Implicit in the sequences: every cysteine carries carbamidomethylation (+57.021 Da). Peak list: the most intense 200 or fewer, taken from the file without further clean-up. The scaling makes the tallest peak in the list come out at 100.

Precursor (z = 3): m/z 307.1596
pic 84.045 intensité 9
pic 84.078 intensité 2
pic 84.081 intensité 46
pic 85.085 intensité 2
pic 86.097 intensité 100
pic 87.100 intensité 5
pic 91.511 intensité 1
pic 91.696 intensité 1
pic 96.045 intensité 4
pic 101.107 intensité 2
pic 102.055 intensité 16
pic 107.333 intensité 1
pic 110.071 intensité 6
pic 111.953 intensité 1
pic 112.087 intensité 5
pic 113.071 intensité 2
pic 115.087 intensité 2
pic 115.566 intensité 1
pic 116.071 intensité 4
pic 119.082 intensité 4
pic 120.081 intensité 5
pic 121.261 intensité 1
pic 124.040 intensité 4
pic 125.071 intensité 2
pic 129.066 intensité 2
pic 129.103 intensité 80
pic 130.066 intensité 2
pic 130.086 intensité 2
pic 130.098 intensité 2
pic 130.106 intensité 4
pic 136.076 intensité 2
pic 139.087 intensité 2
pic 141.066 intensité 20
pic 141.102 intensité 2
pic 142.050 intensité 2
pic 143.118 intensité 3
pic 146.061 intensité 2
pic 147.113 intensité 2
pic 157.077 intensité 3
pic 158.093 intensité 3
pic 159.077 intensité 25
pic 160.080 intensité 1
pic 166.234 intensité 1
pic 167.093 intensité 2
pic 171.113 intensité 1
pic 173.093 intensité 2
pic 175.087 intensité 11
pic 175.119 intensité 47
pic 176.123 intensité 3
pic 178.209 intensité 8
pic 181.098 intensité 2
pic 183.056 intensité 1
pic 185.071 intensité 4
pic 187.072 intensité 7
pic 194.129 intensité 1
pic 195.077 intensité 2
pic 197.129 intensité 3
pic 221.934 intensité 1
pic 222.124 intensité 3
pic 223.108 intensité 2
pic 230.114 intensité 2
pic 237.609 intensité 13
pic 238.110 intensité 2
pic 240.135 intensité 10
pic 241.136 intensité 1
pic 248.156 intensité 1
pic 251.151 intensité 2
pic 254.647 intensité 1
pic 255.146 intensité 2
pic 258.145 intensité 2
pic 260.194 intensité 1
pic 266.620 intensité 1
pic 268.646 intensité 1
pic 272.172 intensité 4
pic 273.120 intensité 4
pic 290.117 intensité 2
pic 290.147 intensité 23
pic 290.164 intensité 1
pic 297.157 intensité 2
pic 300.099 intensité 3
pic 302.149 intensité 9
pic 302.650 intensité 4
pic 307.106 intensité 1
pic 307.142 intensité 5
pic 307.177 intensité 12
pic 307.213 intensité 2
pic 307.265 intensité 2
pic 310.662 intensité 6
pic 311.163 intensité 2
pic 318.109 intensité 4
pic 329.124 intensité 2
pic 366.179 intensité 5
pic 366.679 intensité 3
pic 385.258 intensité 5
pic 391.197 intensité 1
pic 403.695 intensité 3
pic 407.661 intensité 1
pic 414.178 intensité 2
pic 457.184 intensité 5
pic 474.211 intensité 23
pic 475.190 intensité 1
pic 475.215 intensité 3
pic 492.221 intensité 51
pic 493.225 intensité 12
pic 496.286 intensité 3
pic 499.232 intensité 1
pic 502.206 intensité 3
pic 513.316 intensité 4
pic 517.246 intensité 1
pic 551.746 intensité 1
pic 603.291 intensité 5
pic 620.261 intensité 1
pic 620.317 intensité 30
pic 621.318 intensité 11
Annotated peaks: 86.097 immonium L/I; 492.221 y3; 175.119 y1; 84.081 immonium K-NH3; 620.317 y4; 159.077 a2; 474.211 y3-H2O; 493.225 y3 M+1; 621.318 y4 M+1; 302.149 y4-NH3++; 187.072 b2; 310.662 y4++; 603.291 y4-NH3; 112.087 immonium R-NH3; 87.100 immonium L/I M+1; 302.650 y4-NH3++ M+1; 475.215 y3-H2O M+1; 158.093 y1-NH3; 176.123 y1 M+1; 101.107 immonium K; 311.163 y4++ M+1; 85.085 immonium K-NH3 M+1; 160.080 a2 M+1; 475.190 y3-NH3
Match: AN(+0.98)IKN(+0.98)W(+15.99)R (moderate, 75%); AN(+0.98)IKW(+15.99)N(+0.98)R (very weak, 25%)
Precursor neutral mass: 918.457 Da

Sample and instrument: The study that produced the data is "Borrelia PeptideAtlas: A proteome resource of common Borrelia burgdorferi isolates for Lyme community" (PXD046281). The sample originates from Borreliella burgdorferi. Sample details: run type: fraction series; strain: B31-5A4; extract: total proteome, high pH reversed-phase fractionation; fraction: fraction 9.